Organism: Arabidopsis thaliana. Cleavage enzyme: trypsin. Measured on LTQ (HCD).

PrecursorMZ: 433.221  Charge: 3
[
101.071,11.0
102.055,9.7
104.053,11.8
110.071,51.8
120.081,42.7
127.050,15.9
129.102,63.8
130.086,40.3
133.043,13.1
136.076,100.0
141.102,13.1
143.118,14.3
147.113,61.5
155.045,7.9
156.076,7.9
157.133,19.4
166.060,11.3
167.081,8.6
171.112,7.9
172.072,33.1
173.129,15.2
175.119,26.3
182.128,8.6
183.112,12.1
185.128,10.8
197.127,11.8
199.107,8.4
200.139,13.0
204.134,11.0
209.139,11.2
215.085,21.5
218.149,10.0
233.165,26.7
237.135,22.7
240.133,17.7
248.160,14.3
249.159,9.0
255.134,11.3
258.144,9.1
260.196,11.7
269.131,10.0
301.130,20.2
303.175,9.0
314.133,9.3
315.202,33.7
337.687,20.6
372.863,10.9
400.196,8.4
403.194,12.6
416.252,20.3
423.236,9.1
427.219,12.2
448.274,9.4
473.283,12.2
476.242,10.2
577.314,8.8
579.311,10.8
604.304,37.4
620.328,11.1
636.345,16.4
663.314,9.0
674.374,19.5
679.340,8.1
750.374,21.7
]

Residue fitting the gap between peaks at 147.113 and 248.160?
Peak-to-peak difference 101.047; matches threonine (T), residue mass 101.048.

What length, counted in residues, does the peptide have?
Residue count: 11.

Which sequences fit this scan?
YHVHSPESLTK (confident, 99%)

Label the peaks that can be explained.
imm. Y at 136.08 | y1-H2O at 129.10 | y1 at 147.11 | imm. H at 110.07 | y1-NH3 at 130.09 | y6++ at 337.69 | b2 at 301.13 | y6 at 674.37 | y2 at 248.16 | p-H2O+++ at 427.22 | b4++ at 269.13 | imm. E at 102.06 | y4 at 448.27 | int. SPE at 314.13 | y5 at 577.31 | b3 at 400.20

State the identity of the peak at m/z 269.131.
The signal at m/z 269.131 corresponds to b4++, namely the first 4 residues (YHVH), charge 2+.